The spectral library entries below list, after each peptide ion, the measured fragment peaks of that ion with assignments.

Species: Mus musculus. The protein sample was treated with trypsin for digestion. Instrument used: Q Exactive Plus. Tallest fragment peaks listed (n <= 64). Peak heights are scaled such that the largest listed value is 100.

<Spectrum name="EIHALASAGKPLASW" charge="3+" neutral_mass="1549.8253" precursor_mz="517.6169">
<peak_mz>110.07 119.08 120.08 129.10 130.06 130.09 132.08 136.08 143.12 146.06 147.11 157.10 158.09 159.08 159.09 169.09 171.11 175.12 181.06 183.11 183.15 185.17 186.12 188.05 188.07 197.13 199.18 201.12 205.10 209.10 211.14 215.14 216.10 233.16 240.13 252.11 282.18 292.13 303.21 331.12 362.18 369.14 380.19 387.15 433.22 451.23 467.30 546.30 563.29 564.31 573.30 591.29 626.40 635.35 644.81 704.37 773.47 775.42 805.43 806.43 818.44 849.46 850.45 867.47</peak_mz>
<i>31 4 36 44 9 9 9 20 4 13 8 4 4 4 32 4 4 21 4 3 28 10 5 3 100 9 4 9 45 4 20 4 5 5 5 5 18 18 9 13 14 5 25 5 17 26 3 9 3 22 10 3 5 10 4 8 4 3 3 4 4 4 4 3</i>
<ion>"imm H" "" "" "" "" "" "" "" "" "" "" "" "" "" "imm W" "" "" "" "" "" "" "" "" "" "" "" "" "" "y1" "" "" "a2" "internal SAG" "" "" "" "internal PLA" "y2" "" "" "b3-H2O" "" "b3" "" "b4-H2O" "b4" "" "b5-H2O" "" "b5" "y5" "" "" "b6" "" "b7-H2O" "" "b8-H2O" "" "" "" "" "b9" ""</ion>
</Spectrum>
ID confidence: 0.99

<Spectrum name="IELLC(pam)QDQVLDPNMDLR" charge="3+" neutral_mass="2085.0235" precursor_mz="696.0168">
<peak_mz>147.06 175.12 183.11 199.18 200.14 201.12 212.10 215.14 216.10 226.12 227.17 228.13 229.12 229.15 237.13 243.13 244.09 260.20 288.14 288.20 294.18 303.11 356.22 372.15 373.18 390.19 416.19 418.14 435.16 458.17 469.30 508.26 517.27 519.29 529.17 531.22 534.27 538.32 546.20 589.27 603.32 643.35 648.32 659.27 663.30 728.34 745.36 759.40 760.34 832.39 851.53 860.39 873.42 885.43 886.43 888.44 901.43 903.42 973.48 1014.50 1015.52 1072.54 1148.56 2080.00</peak_mz>
<i>3 12 2 17 3 4 5 9 4 2 3 4 3 4 2 24 9 3 7 37 2 4 18 3 11 2 2 10 3 3 5 4 3 11 3 3 2 2 4 2 3 3 9 3 4 3 100 3 22 2 8 22 3 2 3 3 2 3 19 10 8 4 3 2</i>
<ion>"" "y1" "" "internal LL-CO" "internal QV-CO" "internal LD-CO" "internal PN" "a2" "internal QD-CO" "" "internal LL" "internal QV" "internal LD" "" "" "b2" "internal QD" "" "internal LC(pam)" "y2" "" "internal C(pam)Q" "b3" "internal QDQ" "y6++" "" "" "internal C(pam)QD" "" "internal DPNM" "b4" "" "" "" "" "" "y4" "" "internal C(pam)QDQ" "" "" "b5" "y5" "" "" "y6-NH3" "y6" "" "" "" "" "y7" "" "" "b7" "" "" "" "y8" "b8" "" "y9" "" ""</ion>
</Spectrum>
ID confidence: 0.90